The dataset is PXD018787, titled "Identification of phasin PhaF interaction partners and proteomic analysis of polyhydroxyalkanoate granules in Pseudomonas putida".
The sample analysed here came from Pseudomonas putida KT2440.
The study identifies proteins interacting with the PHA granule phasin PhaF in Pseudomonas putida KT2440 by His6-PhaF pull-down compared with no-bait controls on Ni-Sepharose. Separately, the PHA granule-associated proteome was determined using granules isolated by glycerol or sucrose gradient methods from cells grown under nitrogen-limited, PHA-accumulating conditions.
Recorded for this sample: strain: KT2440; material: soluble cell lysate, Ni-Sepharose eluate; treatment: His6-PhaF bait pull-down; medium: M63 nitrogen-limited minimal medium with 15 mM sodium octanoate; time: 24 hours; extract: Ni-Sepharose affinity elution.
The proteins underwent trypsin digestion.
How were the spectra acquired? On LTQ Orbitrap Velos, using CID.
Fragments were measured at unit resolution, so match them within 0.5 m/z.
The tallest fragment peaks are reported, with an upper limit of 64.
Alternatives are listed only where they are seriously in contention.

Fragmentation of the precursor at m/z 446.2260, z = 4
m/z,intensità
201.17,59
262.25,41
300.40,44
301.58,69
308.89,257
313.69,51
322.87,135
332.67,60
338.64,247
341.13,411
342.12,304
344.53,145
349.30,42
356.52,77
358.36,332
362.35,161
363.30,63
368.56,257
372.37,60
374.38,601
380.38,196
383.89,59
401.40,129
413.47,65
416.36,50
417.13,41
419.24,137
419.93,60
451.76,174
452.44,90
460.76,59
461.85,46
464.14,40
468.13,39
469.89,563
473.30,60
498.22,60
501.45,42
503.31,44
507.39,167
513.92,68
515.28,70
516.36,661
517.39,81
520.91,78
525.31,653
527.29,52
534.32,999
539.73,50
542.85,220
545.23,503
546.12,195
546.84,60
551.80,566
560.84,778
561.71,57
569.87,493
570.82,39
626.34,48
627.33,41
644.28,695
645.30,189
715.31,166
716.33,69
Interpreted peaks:
262.25  y2+
419.24  y8++
469.89  y9++
534.32  y10++
569.87  y11++
380.38  y11+++
451.76  y13+++
545.23  b5+
644.28  b6+
322.87  b6++
715.31  b7+
358.36  b7++
546.12  b5+ iso1
645.30  b6+ iso1
716.33  b7+ iso1
Candidate peptides: {"KTAEDVAETAKSSTTSR": "very high"}
PTMs: none; Error: -3.0 ppm; Backbone bonds with an ion: 7 of 16; Organism: Pseudomonas putida